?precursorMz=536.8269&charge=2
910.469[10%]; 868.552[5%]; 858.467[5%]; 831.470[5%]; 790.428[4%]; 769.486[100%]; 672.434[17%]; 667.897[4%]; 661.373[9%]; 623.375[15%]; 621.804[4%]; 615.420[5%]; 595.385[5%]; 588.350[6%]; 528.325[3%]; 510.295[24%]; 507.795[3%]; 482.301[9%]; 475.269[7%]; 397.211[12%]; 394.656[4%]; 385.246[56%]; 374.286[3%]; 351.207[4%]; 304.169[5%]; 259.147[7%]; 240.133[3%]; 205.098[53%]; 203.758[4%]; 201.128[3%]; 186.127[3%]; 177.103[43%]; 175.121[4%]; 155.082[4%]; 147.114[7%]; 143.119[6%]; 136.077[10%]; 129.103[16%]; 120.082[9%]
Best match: GFVPGLELIK
Match probability: 90%
Modifications: none | Elemental formula: C52H85N11O13 | Theoretical neutral mass: 1071.6328 Da | Matched intensity: 74% | Cleavages seen: 4 of 9 | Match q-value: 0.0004 | Measured neutral mass: 1071.639 Da
Annotated peaks: imm F 120.08, y1-H2O 129.10, y1 147.11, internal-PG 155.08, a2 177.10, b2 205.10, b3 304.17, y7++ 385.25, internal-PGLE 397.21, internal-PGLEL 510.30, internal-PGLELI 623.38, y6 672.43, y7 769.49, y8 868.55

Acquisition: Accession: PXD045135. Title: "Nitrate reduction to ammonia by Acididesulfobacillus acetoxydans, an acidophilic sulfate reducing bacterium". The sample analysed here came from Acididesulfobacillus acetoxydans. Sample details: strain: DSM 29876; material: cells; medium: anoxic basal medium with glycerol and yeast extract; time: mid-exponential phase; treatment: sulfate as electron acceptor (20 mM sulfate). Proteins were subjected to digestion with trypsin. Recorded with HCD fragmentation (instrument: Orbitrap Exploris 480).